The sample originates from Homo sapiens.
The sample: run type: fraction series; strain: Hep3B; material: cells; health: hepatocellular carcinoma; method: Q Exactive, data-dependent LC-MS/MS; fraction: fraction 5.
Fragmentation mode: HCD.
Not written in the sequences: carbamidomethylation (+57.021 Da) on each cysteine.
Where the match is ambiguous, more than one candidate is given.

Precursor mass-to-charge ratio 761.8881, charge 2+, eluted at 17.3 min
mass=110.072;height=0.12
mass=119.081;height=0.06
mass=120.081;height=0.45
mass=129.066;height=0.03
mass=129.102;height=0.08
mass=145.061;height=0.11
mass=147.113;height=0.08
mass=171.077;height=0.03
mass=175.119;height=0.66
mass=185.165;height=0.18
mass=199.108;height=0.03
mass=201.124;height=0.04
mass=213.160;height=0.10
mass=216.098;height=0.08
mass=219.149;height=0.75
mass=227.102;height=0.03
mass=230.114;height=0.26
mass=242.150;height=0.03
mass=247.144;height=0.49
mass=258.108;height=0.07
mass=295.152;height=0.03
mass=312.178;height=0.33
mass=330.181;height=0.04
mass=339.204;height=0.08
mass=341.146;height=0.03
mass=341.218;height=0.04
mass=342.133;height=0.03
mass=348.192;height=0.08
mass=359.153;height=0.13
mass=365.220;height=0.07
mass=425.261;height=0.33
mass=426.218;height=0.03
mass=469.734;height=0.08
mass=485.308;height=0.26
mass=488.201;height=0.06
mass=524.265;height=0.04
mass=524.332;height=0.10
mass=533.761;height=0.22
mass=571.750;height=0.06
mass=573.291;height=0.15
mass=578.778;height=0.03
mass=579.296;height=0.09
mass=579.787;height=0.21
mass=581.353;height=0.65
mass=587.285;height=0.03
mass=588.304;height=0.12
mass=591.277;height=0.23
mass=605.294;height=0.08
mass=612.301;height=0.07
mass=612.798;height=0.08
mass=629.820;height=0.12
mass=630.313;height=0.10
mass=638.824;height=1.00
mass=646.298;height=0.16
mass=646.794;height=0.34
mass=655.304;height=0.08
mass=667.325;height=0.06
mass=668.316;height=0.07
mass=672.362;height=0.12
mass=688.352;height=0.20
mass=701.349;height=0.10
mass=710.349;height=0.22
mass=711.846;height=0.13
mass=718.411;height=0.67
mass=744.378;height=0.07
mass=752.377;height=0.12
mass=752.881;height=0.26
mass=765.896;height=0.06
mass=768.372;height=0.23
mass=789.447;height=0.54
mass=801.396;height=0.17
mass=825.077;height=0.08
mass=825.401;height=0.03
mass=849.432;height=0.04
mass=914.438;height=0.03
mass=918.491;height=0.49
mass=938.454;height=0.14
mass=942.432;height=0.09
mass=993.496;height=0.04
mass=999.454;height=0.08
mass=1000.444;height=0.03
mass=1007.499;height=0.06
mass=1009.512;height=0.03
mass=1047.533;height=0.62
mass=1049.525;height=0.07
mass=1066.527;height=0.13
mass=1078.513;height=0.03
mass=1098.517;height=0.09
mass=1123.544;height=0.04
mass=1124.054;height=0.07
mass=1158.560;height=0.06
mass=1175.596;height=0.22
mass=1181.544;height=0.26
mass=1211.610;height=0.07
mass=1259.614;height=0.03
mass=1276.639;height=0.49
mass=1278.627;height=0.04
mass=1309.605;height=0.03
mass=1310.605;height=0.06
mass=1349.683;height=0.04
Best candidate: FVTQEEAHGVLHR (0.99)
Theoretical neutral mass: 1521.7688 Da
Protein's organism: Homo sapiens
Neutral mass: 1521.762 Da
Fragment matches: 110.072 imm(H) | 120.081 imm(F) | 175.119 y1+ | 185.165 VL-CO internal | 201.124 VT internal | 213.160 VL internal | 219.149 a2+ | 230.114 TQ internal | 247.144 b2+ | 258.108 QE internal | 295.152 y2-NH3+ | 312.178 y2+ | 330.181 b3-H2O+ | 341.146 TQE-H2O internal | 348.192 b3+ | 359.153 TQE internal | 425.261 y3+ | 488.201 TQEE internal | 524.265 y9++ | 524.332 y4+ | 579.296 y10-H2O++ | 579.787 y10-NH3++ | 581.353 y5+ | 587.285 b5-H2O+ | 588.304 y10++ | 605.294 b5+ | 629.820 y11-H2O++ | 630.313 y11-NH3++ | 638.824 y11++ | 688.352 y12++ | 718.411 y6+ | 752.881 prec-H2O++ | 789.447 y7+ | 914.438 a8+ | 918.491 y8+ | 942.432 b8+ | 999.454 b9+ | 1047.533 y9+ | 1098.517 b10+ | 1158.560 y10-NH3+ | 1175.596 y10+ | 1211.610 b11+ | 1259.614 y11-NH3+ | 1276.639 y11+